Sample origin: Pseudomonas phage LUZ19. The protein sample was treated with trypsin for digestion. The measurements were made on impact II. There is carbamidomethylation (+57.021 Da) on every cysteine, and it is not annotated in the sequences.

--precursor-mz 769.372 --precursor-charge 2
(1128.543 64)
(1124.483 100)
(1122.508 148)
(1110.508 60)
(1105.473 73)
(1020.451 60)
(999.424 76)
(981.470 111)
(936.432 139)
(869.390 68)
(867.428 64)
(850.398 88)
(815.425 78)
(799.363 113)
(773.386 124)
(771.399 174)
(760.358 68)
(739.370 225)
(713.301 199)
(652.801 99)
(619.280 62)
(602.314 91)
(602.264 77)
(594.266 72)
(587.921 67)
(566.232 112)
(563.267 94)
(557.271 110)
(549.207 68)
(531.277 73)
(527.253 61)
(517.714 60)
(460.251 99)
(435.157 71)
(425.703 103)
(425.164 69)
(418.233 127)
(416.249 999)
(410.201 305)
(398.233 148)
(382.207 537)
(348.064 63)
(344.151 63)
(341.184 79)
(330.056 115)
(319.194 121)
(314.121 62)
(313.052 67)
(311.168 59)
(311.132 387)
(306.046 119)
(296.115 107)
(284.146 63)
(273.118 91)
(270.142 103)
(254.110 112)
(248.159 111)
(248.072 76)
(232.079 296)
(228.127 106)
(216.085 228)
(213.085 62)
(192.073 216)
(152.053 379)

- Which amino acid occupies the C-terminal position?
  Lysine [K].

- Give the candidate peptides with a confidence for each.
  (-17.03)-QAAGVFNQHADPATK (prob. 99%)

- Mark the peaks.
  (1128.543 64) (y10)
(1124.483 100) (?)
(1122.508 148) (b11)
(1110.508 60) (?)
(1105.473 73) (b11-NH3)
(1020.451 60) (?)
(999.424 76) (?)
(981.470 111) (y9)
(936.432 139) (b9)
(869.390 68) (?)
(867.428 64) (y8)
(850.398 88) (y8-NH3)
(815.425 78) (?)
(799.363 113) (b8)
(773.386 124) (?)
(771.399 174) (?)
(760.358 68) (precursor-H2O++)
(739.370 225) (y7)
(713.301 199) (?)
(652.801 99) (?)
(619.280 62) (?)
(602.314 91) (y6)
(602.264 77) (?)
(594.266 72) (?)
(587.921 67) (?)
(566.232 112) (?)
(563.267 94) (?)
(557.271 110) (b6)
(549.207 68) (?)
(531.277 73) (y5)
(527.253 61) (?)
(517.714 60) (?)
(460.251 99) (?)
(435.157 71) (?)
(425.703 103) (y8-NH3++)
(425.164 69) (?)
(418.233 127) (?)
(416.249 999) (y4)
(410.201 305) (b5)
(398.233 148) (y4-H2O)
(382.207 537) (a5)
(348.064 63) (?)
(344.151 63) (?)
(341.184 79) (?)
(330.056 115) (?)
(319.194 121) (y3)
(314.121 62) (?)
(313.052 67) (?)
(311.168 59) (?)
(311.132 387) (b4)
(306.046 119) (?)
(296.115 107) (?)
(284.146 63) (?)
(273.118 91) (?)
(270.142 103) (internal PAT)
(254.110 112) (b3)
(248.159 111) (y2)
(248.072 76) (?)
(232.079 296) (?)
(228.127 106) (?)
(216.085 228) (?)
(213.085 62) (internal DP)
(192.073 216) (?)
(152.053 379) (?)

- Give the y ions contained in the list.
  y2, y3, y4, y5, y6, y7, y8, y9 and y10.